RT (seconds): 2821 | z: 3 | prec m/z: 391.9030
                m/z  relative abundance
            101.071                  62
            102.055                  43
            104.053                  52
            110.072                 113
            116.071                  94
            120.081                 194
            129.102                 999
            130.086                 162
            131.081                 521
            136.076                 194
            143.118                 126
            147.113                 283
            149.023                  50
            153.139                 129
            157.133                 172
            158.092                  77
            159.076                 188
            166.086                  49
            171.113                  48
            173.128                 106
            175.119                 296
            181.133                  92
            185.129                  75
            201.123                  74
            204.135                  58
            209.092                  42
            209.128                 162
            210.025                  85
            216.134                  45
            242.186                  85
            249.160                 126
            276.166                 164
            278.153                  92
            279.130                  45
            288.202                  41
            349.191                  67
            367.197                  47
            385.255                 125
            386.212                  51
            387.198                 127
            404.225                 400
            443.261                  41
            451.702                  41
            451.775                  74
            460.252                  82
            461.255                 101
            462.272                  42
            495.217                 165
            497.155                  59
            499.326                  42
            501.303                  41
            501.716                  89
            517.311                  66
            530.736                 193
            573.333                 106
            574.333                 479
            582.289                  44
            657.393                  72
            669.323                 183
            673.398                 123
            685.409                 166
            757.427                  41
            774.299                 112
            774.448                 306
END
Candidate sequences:
- SAIKTVGLQTR 0.99
Error: -0.5 ppm; Explained intensity: 36%; Backbone bonds with an ion: 9 of 10; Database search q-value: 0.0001; Taxon: Mus musculus; Observed mass: 1172.687 Da
Labelled peaks: y1 175.119, y2 276.166, y3 404.225, y4 517.311, y5 574.333, y6 673.398, y7 774.448, y8++ 451.775, b2 159.076, b5 501.303, b7 657.393, y1-NH3 158.092, y3-H2O 386.212, y3-NH3 387.198, y7-NH3 757.427, y8-NH3++ 443.261, a2 131.081, Q immonium 101.071

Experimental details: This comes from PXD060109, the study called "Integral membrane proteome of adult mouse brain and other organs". The specimen is from Mus musculus. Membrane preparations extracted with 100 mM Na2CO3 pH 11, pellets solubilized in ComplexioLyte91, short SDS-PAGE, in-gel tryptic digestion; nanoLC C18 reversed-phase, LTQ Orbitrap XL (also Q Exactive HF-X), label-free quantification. Sample details: genotype: wild type; material: intestine; extract: integral membrane fraction (carbonate-extracted); time: adult. Digestion of the proteins employed trypsin.